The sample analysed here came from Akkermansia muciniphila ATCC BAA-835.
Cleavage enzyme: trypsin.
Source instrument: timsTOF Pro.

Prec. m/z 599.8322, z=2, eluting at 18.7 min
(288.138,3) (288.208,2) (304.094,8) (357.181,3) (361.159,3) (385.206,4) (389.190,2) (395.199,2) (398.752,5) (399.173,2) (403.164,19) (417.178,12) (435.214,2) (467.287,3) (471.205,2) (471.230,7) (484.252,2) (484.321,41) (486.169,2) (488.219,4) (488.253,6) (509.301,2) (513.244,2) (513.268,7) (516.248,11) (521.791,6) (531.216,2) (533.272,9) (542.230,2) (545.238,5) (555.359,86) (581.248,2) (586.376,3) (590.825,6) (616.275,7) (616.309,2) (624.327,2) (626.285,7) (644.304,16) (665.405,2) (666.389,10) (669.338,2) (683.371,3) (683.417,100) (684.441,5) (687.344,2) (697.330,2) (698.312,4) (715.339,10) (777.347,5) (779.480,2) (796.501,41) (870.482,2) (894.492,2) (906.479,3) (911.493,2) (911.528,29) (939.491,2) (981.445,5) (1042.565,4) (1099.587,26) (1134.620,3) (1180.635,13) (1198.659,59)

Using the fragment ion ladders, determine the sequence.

At charge 2+, a precursor m/z of 599.8322 gives a neutral mass of 1197.650 Da.

y ions read from the C-terminal end; the starting point is water plus a proton (19.018):
y2 288.208: +269.190 = a gap, perhaps L/I + R
y4 484.321: +196.113 = a gap, perhaps P + V
y5 555.359: +71.038 = A
y6 683.417: +128.058 = Q
y7 796.501: +113.084 = L/I
y8 911.528: +115.027 = D
y9 1042.565: +131.037 = M
y10 1099.587: +57.022 = G
Gap between the last y ion and the whole peptide (MH+): 99.07 = V

In the b series, reading runs from the N-terminus and begins at a proton (1.007):
b 288.138: +287.131 = a gap, perhaps M + R, or T + W
b 403.164: +115.026 = D
b 516.248: +113.084 = L/I
b 644.304: +128.056 = Q
b 715.339: +71.035 = A

What the steps support is VGMDLQA[196.113 Da][269.190 Da]; they leave the rest open. L is written for L/I.

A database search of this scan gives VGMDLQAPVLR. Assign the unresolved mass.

196.113: PV, 196.121 by calculation
269.190: LR, 269.185 by calculation
Whole peptide: calculated 1197.654 Da, measured 1197.650.

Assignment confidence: almost certain
Fragment annotation: 683.42: y6 | 555.36: y5 | 1198.66: parent | 796.50: y7 | 484.32: y4 | 911.53: y8 | 1099.59: y10 | 403.16: b4 | 644.30: b6 | 417.18: int. GMDL | 516.25: b5 | 715.34: b7 | 666.39: y6-NH3 | 304.09: int. GMD | 626.29: b6-H2O | 513.27: y9-NH3++ | 521.79: y9++ | 488.25: a5 | 590.83: parent-H2O++ | 398.75: y7++ | 488.22: int. MDLQ | 698.31: b7-NH3 | 1042.57: y9 | 288.14: b3 | 894.49: y8-NH3 | 697.33: b7-H2O | 687.34: a7 | 779.48: y7-NH3 | 288.21: y2 | 616.31: a6